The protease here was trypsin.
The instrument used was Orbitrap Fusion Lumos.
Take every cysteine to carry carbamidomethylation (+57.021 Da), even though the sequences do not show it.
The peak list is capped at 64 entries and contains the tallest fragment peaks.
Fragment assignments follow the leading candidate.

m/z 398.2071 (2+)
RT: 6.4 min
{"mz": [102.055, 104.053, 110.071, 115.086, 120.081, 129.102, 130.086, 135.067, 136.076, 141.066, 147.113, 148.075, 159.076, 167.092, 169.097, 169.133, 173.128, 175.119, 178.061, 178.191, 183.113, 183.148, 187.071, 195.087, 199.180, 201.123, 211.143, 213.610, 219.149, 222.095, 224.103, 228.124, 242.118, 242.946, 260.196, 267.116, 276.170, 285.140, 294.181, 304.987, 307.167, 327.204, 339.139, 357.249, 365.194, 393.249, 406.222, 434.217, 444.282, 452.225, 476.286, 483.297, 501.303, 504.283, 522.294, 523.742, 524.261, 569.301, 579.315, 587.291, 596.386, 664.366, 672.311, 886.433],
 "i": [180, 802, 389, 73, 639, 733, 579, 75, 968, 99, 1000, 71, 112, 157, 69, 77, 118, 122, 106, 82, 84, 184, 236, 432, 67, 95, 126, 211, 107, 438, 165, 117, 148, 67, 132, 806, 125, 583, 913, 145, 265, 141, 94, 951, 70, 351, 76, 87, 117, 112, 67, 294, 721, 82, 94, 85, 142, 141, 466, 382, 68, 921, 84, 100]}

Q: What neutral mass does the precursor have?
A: Using (m/z − 1.00728) × 2, the mass is 794.400 Da.

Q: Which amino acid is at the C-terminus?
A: Lysine (K).

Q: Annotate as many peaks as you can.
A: [(147.11, "y1"), (260.20, "y2"), (357.25, "y3"), (444.28, "y4"), (501.30, "y5"), (664.37, "y6"), (129.10, "y1-H2O"), (130.09, "y1-NH3"), (483.30, "y5-H2O"), (267.12, "a2"), (183.15, "int. PL-CO"), (211.14, "int. PL"), (104.05, "imm. M"), (136.08, "imm. Y")]

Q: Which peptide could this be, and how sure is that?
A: {"MYGSPLK": "high"}

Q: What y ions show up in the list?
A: y1, y2, y3, y4, y5 and y6.